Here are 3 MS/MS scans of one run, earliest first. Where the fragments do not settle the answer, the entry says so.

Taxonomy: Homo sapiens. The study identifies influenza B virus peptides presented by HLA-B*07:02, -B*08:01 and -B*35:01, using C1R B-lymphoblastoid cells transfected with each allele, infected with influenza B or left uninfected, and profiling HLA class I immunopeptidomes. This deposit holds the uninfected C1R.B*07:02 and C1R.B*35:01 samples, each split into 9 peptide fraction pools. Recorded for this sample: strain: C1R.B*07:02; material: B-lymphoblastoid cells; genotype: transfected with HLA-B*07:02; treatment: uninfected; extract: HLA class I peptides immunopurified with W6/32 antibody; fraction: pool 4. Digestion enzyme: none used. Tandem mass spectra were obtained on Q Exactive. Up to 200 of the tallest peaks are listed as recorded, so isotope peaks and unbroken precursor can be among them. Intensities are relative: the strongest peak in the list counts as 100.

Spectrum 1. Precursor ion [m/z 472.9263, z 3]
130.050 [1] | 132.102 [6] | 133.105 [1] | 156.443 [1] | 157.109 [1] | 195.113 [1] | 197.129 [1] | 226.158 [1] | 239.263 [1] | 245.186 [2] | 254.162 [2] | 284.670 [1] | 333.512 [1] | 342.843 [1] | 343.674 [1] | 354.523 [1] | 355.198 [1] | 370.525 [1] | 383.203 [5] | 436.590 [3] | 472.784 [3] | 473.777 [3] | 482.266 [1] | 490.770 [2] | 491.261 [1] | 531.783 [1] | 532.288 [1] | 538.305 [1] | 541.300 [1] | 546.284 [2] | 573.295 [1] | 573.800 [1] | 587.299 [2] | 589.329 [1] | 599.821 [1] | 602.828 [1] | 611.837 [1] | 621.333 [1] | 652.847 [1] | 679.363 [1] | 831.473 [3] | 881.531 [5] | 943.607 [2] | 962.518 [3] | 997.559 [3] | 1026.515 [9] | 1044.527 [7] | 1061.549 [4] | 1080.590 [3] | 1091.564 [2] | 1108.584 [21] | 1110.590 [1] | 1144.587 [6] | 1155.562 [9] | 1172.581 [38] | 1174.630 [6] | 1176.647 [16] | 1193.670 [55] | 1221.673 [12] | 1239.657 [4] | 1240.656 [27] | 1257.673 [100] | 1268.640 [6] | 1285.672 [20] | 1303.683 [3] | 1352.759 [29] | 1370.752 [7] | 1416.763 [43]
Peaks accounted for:
  132.102 y1 +L
  245.186 y2 +I
  254.162 b2 +RP
  383.203 b3 +E
  343.674 b5^2 +M[+15.9949]R
  1044.527 b8 +TKE
  1172.581 b9 +Q
  1285.672 b10 +I
  573.800 y9-NH3^2
  1026.515 b8-H2O
  1108.584 b9-CH4SO
  1155.562 b9-NH3
  1221.673 b10-CH4SO
  1268.640 b10-NH3
  1144.587 a9
  1257.673 a10
  1416.763 p
  133.105 y1 iso1
Rank 1: RPEM[+15.9949]RTKEQIL (confidence 95%)
Modifications: oxidation on M4 | Monoisotopic mass: 1415.7555 Da | Order not shown by the fragments: R1-P2, M4-R5, T6-E8

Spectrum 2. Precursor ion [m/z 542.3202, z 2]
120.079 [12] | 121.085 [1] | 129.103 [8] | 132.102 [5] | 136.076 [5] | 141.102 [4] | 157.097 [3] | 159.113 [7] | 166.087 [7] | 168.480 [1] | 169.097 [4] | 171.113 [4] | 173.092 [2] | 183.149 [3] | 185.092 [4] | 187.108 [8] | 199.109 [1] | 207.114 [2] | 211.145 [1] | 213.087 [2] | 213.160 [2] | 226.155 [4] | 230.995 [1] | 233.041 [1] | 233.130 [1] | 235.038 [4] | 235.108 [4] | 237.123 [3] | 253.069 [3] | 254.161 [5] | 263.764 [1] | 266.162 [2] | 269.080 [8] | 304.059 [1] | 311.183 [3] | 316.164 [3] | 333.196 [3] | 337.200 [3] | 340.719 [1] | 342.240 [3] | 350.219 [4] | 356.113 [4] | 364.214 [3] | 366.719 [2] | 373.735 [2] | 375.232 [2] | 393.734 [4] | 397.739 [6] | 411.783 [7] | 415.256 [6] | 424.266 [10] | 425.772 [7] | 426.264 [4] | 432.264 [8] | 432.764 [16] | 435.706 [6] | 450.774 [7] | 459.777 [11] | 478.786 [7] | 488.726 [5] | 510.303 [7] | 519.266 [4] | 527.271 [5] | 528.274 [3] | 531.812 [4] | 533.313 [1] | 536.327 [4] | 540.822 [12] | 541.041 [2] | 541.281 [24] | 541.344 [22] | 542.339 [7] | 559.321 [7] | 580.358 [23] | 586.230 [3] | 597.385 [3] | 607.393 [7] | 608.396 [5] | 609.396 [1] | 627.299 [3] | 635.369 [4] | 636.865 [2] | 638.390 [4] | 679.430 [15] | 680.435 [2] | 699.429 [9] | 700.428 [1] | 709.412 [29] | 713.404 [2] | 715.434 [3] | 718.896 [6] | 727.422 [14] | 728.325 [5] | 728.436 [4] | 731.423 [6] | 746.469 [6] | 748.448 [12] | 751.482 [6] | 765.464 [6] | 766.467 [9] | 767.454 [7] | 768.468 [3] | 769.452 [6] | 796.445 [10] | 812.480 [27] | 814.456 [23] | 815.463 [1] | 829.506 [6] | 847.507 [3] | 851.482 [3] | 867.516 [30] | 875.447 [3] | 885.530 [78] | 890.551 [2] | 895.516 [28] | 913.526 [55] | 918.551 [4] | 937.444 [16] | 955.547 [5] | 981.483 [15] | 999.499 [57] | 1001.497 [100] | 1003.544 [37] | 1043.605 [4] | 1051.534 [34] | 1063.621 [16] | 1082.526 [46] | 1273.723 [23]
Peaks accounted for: none
Rank 1: unidentified

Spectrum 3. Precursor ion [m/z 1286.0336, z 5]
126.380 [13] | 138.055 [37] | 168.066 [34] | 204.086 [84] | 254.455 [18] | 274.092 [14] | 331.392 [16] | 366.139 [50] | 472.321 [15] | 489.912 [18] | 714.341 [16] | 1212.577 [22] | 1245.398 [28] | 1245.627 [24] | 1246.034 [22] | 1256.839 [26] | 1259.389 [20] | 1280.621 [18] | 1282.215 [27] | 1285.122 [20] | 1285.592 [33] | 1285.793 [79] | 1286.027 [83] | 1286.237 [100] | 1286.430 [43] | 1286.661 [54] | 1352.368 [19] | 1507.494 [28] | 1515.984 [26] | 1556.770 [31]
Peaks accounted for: none
Rank 1: unidentified